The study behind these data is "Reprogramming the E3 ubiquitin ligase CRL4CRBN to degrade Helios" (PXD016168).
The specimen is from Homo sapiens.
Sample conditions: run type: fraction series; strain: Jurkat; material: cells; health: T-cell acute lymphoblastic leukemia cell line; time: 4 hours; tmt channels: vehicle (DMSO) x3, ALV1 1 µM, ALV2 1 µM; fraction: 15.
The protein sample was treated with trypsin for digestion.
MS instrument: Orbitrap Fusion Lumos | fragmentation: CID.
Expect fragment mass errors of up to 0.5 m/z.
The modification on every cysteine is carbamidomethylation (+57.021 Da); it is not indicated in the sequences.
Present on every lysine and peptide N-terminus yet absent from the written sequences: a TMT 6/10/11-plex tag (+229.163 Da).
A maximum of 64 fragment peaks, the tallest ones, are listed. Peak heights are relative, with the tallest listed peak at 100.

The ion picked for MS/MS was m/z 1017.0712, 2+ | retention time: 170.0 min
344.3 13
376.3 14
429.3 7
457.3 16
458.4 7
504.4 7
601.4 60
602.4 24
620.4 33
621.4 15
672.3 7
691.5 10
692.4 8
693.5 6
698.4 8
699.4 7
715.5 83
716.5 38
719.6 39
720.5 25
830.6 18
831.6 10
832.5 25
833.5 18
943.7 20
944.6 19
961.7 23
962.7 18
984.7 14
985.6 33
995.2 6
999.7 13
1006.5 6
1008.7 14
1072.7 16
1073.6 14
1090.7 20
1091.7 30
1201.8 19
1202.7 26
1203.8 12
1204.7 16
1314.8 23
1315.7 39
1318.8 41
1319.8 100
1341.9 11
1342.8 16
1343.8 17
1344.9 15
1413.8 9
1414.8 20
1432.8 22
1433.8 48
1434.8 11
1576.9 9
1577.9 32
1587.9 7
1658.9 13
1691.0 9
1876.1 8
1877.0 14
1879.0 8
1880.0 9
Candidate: NIYVLQ(deam)ELDNPGAK
P(correct): 99%
Mods: deamidation on Q6 | Elemental formula: C86[13C]8H151N19[15N]2O28 | Share of listed intensity explained: 48% | Cleavages seen: 12 of 13 | Protein match: X-ray repair cross-complementing protein 6 (XRCC6, P12956)
Annotation: 344.3 b(1); 376.3 y(1); 457.3 b(2); 458.4 b(2) M+1; 504.4 y(3); 601.4 y(4); 620.4 b(3); 621.4 b(3) M+1; 691.5 a(4); 715.5 y(5); 716.5 y(5) M+1; 719.6 b(4); 830.6 y(6); 831.6 y(6) M+1; 832.5 b(5); 943.7 y(7) or b(6)-H2O; 961.7 b(6); 1072.7 y(8); 1090.7 b(7); 1201.8 y(9); 1203.8 b(8); 1314.8 y(10); 1318.8 b(9); 1413.8 y(11); 1414.8 b(10)-H2O; 1432.8 b(10); 1576.9 y(12)